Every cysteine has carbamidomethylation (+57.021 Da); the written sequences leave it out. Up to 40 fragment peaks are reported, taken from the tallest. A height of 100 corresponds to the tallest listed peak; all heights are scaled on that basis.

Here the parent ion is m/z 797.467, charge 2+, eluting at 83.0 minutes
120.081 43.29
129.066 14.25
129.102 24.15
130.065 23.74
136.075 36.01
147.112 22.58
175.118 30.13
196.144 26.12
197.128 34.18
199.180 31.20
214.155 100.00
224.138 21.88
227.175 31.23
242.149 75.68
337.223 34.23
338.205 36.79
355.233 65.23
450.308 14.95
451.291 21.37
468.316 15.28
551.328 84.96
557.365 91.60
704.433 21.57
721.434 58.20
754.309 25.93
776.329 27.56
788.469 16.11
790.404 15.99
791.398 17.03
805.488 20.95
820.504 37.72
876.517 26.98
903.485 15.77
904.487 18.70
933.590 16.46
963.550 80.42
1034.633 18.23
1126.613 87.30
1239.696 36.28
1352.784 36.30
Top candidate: QILLYSATFPLTVK
Conf.: high, 99%
Alternatives: none found
Molecular formula: C77H124N16O20 | Calculated monoisotopic mass: 1592.9178 Da | Backbone bonds with an ion: 9 of 13 | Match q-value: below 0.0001 | Organism: Nasonia vitripennis | Residues whose order the peaks leave open: Q1-I2, P10-V13
Fragment matches:
a2 214.155
y5 557.365
y10 1126.613
y9 963.550
b2 242.149
b3 355.233
Imm-F 120.081
b3-NH3 338.205
y12 1352.784
y11 1239.696
Imm-Y 136.075
b3-H2O 337.223
internal-IL 227.175
internal-IL-CO 199.180
y8 876.517
y1-H2O 129.102
y1 147.112
b2-H2O 224.138
y6 704.433
b4-NH3 451.291
y7 805.488
b4 468.316
b4-H2O 450.308

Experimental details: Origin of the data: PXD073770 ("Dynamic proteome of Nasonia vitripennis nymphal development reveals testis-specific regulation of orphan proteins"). This one is from Nasonia vitripennis. Digestion was done with trypsin. Instrument: Q Exactive HF.